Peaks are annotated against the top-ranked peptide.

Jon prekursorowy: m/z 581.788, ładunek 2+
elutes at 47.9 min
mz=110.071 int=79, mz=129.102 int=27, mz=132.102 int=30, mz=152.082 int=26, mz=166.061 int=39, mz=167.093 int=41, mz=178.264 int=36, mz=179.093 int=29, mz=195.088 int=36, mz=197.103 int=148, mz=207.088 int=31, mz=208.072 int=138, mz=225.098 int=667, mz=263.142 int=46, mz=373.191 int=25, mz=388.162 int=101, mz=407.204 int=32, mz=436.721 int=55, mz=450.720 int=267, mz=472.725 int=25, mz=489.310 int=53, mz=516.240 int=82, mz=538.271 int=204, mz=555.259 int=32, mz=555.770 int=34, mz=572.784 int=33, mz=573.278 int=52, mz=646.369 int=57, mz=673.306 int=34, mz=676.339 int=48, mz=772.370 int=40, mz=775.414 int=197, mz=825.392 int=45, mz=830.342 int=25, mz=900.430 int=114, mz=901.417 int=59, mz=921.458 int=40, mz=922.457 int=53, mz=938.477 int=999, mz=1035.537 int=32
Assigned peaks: 132.102 y(1), 263.142 y(2), 646.369 y(5), 775.414 y(6), 938.477 y(7), 538.271 y(8)++, 225.098 b(2), 388.162 b(3), 673.306 b(5), 772.370 b(6), 900.430 b(7), 450.720 b(7)++, 516.240 b(8)++, 373.191 y(3)-H2O, 921.458 y(7)-NH3, 207.088 b(2)-H2O, 197.103 a(2), 572.784 precursor-H2O++, 573.278 precursor-NH3++, 110.071 immonium H
Peptide: SHYERVQML
Certainty: 0.99
Molecular formula: C50H79N15O15S
Calculated monoisotopic mass: 1161.5601 Da
Intensity explained: 79%
Bond coverage: 8 of 8
Protein: Pre-mRNA-processing-splicing factor 8 (PRPF8, Q6P2Q9)
Location: 2254-2262
Species: Homo sapiens
Precursor neutral mass: 1161.561 Da
Residues whose order the peaks leave open: none

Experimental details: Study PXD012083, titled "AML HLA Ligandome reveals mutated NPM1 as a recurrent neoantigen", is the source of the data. The sample analysed here came from Homo sapiens. A protease was not used on the sample before the peptides were measured. Fragmentation mode: HCD.